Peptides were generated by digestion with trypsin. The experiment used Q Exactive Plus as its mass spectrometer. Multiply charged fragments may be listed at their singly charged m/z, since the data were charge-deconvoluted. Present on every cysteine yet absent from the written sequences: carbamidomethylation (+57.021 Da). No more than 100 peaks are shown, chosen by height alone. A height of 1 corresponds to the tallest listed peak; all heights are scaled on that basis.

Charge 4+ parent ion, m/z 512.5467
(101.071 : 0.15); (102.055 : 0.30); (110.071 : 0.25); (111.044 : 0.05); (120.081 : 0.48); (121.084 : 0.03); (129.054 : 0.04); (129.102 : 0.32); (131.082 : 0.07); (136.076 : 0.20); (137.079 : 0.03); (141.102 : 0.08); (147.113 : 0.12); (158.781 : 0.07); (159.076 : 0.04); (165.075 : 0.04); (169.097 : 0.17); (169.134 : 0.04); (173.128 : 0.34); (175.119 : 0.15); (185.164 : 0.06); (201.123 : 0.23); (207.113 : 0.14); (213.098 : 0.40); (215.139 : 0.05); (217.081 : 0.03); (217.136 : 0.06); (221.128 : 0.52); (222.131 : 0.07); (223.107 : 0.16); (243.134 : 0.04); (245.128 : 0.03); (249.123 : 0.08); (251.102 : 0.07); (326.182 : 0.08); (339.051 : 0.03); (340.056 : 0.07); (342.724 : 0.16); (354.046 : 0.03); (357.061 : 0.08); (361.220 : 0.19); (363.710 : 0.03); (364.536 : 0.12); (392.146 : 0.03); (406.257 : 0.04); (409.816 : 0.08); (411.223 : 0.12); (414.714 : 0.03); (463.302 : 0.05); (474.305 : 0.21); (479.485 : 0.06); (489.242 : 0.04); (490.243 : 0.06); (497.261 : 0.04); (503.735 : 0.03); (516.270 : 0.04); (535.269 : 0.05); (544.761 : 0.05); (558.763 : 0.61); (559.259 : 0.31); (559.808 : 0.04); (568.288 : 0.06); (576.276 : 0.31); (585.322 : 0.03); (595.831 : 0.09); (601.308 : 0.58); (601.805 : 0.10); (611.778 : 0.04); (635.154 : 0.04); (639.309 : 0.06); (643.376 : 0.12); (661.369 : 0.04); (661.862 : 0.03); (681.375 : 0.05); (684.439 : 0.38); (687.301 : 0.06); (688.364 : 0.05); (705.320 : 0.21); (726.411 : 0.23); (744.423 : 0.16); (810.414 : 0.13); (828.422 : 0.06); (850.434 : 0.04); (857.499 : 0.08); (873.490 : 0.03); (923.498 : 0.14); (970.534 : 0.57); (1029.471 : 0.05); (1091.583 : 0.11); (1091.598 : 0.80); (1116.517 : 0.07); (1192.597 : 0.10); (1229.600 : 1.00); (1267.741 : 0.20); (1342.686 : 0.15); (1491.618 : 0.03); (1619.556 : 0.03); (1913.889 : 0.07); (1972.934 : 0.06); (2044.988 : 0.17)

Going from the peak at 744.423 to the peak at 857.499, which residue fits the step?
Difference 113.076, in line with leucine or isoleucine (L/I) (residue mass 113.084).

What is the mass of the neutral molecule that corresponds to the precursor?
By the relation M = (m/z − 1.00728) × 4, M is 2046.158 Da.

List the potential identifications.
KISSIQSIVPALEIANAHR (0.99)

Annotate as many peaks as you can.
y10+ 1091.598 | imm E 102.055 | imm H 110.071 | b7-H2O+ 726.411 | b7+ 744.423 | y1+ 175.119 | imm Q 101.071 | y8+ 923.498 | y7+ 810.414 | y12-H2O++ 643.376 | y10+++ 364.536 | y11++ 595.831 | b8+ 857.499 | y5+ 568.288 | y6+ 681.375 | y4+ 497.261 | b7-H2O++ 363.710

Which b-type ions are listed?
b7 and b8.